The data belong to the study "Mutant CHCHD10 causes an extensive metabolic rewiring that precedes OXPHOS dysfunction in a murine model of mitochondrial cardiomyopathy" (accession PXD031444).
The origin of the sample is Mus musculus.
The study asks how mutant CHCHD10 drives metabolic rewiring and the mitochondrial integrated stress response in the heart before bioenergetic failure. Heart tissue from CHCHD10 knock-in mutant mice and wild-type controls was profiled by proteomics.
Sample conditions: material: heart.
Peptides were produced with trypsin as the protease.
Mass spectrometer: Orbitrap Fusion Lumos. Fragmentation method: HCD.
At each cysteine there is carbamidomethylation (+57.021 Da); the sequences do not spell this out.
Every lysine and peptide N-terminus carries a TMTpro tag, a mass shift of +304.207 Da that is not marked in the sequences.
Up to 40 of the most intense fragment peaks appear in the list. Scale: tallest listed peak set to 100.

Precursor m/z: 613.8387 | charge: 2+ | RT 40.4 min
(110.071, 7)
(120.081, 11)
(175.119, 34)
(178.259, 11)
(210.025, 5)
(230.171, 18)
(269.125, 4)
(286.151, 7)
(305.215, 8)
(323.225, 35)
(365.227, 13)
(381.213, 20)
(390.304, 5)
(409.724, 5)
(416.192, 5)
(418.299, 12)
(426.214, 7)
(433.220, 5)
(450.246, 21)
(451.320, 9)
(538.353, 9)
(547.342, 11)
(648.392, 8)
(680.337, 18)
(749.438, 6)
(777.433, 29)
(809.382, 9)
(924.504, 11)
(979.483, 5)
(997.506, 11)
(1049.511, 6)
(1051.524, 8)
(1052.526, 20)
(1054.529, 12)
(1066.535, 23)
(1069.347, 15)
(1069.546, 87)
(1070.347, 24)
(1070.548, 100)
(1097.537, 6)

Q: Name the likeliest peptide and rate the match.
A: LETEFQR (0.99)

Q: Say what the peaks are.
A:
120.081,Imm-F
175.119,y1
286.151,y2-NH3
305.215,tag ion
390.304,a1
418.299,b1
433.220,y3-NH3
450.246,y3
547.342,b2
648.392,b3
680.337,y5
749.438,a4
777.433,b4
809.382,y6
924.504,b5

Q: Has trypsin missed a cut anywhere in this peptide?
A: Zero missed sites.